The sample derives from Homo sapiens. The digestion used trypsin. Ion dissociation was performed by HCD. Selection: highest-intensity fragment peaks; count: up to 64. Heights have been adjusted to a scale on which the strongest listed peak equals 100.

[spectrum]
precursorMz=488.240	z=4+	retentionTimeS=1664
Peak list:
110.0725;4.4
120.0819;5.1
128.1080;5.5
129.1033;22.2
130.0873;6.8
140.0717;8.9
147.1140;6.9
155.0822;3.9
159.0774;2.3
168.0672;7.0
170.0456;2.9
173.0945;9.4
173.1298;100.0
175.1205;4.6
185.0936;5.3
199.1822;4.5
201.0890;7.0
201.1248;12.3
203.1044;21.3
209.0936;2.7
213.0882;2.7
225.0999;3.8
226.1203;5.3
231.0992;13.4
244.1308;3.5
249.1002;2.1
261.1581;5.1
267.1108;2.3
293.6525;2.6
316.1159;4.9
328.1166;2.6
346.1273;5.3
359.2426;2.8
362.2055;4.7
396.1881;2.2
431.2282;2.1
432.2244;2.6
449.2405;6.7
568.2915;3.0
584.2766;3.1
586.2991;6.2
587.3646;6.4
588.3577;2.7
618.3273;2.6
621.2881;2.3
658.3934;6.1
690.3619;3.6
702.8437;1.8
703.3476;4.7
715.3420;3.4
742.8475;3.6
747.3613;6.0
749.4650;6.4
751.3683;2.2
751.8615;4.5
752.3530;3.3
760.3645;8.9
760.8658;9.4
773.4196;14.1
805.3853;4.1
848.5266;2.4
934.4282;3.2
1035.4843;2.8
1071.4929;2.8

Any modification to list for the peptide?
No modifications to list.

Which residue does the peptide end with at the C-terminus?
Residue: lysine (K).

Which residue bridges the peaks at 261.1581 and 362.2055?
The step is 101.0474; threonine (T) has residue mass 101.0477 and matches it.

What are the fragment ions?
147.1140 = y1, 261.1581 = y2, 362.2055 = y3, 449.2405 = y4, 586.2991 = y5, 293.6525 = y5(2+), 715.3420 = y6, 760.3645 = y12(2+), 201.1248 = b2, 129.1033 = y1-H2O, 130.0873 = y1-NH3, 244.1308 = y2-NH3, 173.0945 = y3-NH3(2+), 431.2282 = y4-H2O, 568.2915 = y5-H2O, 742.8475 = b12-NH3(2+), 173.1298 = a2, 203.1044 = int. TE-CO, 213.0882 = int. TE-H2O, 225.0999 = int. HS, 231.0992 = int. TE, 249.1002 = int. EH-H2O, 267.1108 = int. EH, 328.1166 = int. TED-H2O, 346.1273 = int. TED, 110.0725 = imm H, 120.0819 = imm F, 760.8658 = y12(2+) iso1

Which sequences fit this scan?
SLTEDFEREKEHSTNK
Est. probability: 99%

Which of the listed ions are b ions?
b2.

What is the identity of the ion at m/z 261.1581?
m/z 261.1581 is y2: the last 2 residues (NK), charge 1+.

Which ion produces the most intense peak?
The signal at m/z 173.1298 is annotated a2: the first 2 residues (SL), charge 1+, minus CO.